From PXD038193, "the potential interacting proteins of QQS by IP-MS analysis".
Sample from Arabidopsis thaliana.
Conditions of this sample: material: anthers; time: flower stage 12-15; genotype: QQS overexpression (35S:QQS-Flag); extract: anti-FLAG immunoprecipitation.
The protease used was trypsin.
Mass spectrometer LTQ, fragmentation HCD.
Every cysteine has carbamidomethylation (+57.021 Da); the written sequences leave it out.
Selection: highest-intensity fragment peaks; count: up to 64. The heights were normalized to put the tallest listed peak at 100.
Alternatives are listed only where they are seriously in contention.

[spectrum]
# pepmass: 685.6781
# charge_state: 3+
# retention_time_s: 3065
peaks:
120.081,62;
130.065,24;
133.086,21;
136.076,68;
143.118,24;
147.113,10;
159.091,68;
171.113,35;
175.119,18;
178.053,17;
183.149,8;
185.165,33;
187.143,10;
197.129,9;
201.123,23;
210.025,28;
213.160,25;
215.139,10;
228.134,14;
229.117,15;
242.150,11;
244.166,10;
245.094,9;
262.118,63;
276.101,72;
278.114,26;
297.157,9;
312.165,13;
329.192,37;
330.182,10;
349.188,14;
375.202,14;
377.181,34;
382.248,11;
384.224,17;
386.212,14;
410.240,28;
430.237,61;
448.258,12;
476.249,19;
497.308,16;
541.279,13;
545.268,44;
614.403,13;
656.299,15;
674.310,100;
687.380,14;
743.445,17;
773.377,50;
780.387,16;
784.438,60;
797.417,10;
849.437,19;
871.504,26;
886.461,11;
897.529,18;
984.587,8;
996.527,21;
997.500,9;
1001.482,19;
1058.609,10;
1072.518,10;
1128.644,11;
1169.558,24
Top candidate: IVGNIGDQWADLVEDTPGR, 0.99
Modified residues: none; Theoretical neutral mass: 2054.0069 Da; Precursor error: +2.7 ppm; Intensity explained: 38%; Neutral mass: 2054.012 Da; Termini: one end was not made by the enzyme
Peak identities: immonium W (159.091), y1 (175.119), a2 (185.165), b2 (213.160), y3-NH3 (312.165), y3 (329.192), b4 (384.224), y4 (430.237), b5 (497.308), y5 (545.268), y6-H2O (656.299), y6 (674.310), y7 (773.377), b8-NH3 (780.387), b8 (797.417), y8 (886.461), y9 (1001.482), y10 (1072.518), b11 (1169.558)